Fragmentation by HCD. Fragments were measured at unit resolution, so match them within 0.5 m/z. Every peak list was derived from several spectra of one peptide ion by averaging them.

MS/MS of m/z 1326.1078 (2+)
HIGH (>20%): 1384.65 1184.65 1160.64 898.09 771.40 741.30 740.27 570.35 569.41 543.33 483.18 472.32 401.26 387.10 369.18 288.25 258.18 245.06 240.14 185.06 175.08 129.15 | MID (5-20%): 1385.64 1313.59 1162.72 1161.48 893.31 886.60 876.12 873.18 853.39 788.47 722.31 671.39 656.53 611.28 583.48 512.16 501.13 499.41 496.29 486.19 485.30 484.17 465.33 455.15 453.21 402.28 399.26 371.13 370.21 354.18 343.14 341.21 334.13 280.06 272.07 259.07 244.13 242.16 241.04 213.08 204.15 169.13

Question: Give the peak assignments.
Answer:
175.08: y1
242.16: b2
288.25: y2
343.14: a3
354.18: b3-NH3
371.13: b3
401.26: y3
402.28: y3 isotope
472.32: y4
483.18: b4-NH3
543.33: y5
611.28: b5-NH3
656.53: y6
740.27: b6-NH3
741.30: b6-NH3 isotope
771.40: y7
853.39: b7-NH3
886.60: y8
1184.65: y11-H3PO4
1313.59: y12-H3PO4
1384.65: y13-H3PO4
1385.64: y13-H3PO4 isotope

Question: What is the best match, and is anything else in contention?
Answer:
  QLEEQEILGEAENS[+79.9663]DDDLAAIIR | almost certain

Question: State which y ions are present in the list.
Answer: y1, y2, y3, y4, y5, y6, y7 and y8.